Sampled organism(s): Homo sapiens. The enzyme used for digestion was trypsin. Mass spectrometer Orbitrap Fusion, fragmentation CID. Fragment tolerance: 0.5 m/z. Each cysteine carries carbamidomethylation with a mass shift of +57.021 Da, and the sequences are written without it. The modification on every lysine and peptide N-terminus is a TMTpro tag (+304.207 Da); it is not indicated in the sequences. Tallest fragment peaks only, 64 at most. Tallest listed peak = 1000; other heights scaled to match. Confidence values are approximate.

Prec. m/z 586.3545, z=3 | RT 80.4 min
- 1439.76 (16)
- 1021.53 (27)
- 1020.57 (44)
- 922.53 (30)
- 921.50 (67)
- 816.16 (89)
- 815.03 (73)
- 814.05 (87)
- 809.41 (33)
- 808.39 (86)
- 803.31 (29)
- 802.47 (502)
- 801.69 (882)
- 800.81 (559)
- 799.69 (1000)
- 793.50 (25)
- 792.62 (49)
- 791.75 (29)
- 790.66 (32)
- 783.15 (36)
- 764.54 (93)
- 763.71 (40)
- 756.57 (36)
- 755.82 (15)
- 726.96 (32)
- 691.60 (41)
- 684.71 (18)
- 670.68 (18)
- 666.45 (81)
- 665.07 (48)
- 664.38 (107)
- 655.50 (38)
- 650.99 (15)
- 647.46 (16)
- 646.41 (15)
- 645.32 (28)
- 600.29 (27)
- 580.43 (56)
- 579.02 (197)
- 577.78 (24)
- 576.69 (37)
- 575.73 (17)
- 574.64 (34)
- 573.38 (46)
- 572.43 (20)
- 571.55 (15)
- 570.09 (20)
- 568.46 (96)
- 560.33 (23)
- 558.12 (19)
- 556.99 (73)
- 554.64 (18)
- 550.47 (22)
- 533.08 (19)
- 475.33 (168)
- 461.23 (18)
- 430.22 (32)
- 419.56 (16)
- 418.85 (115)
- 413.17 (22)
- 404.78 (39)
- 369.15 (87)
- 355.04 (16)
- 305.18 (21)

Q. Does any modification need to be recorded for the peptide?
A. No, none.

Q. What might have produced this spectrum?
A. KVIYSQPSAR
Match confidence: 0.99

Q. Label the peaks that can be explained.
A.
b3^2	475.33
b2^2	418.85
b6^2	664.38
b1^2	369.15
y7	808.39
b4^2	556.99
y8	921.50
precursor-18^3	580.43
y9	1020.57
y7^2	404.78
b6-18^2	655.50
b9-18^2	783.15
b8^2	756.57
y7 isotope	809.41
y4	430.22
y8 isotope	922.53
y6	645.32
y9 isotope	1021.53
y4-17	413.17
y6 isotope	646.41

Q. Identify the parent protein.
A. Junctional adhesion molecule A (F11R, Q9Y624), residues 277 to 286.

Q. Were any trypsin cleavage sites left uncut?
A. Yes; the enzyme missed 1, after K1.